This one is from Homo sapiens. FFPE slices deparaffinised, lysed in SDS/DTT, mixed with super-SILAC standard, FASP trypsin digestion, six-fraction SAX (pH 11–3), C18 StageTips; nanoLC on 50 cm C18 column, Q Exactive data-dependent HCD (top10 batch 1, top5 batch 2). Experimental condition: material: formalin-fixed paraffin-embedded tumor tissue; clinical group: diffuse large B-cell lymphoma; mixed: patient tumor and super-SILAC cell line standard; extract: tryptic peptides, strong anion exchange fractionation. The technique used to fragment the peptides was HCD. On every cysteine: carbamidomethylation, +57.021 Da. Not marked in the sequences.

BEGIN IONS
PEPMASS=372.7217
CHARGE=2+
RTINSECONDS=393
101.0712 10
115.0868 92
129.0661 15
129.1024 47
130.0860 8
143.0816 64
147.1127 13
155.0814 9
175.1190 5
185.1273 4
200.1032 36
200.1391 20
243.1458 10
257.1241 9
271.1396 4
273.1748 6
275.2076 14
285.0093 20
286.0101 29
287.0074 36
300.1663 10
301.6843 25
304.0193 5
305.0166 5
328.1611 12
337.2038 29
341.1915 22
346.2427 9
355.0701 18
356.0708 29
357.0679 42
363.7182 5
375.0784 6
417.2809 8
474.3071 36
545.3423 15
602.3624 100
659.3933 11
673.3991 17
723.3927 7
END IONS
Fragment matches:
internal AG-CO 101.0712
a2 115.0868
internal AG 129.0661
y1-H2O 129.1024
y1-NH3 130.0860
b2 143.0816
y1 147.1127
b3 200.1032
internal AK 200.1391
a4 243.1458
internal AGAG 257.1241
b4 271.1396
y6²⁺ 273.1748
y2 275.2076
a5 300.1663
y7²⁺ 301.6843
b5 328.1611
y8²⁺ 337.2038
y3 346.2427
precursor-H2O²⁺ 363.7182
y4 417.2809
y5 474.3071
y6 545.3423
y7 602.3624
y8 673.3991
Matches: {"AAGAGAAKK": "99%"}
Modified residues: none
Calculated mass: 743.4290 Da
Precursor error: -0.2 ppm
Explained intensity: 71%
Bond coverage: 8 of 8
Observed mass: 743.429 Da
Residues the ladder does not order: none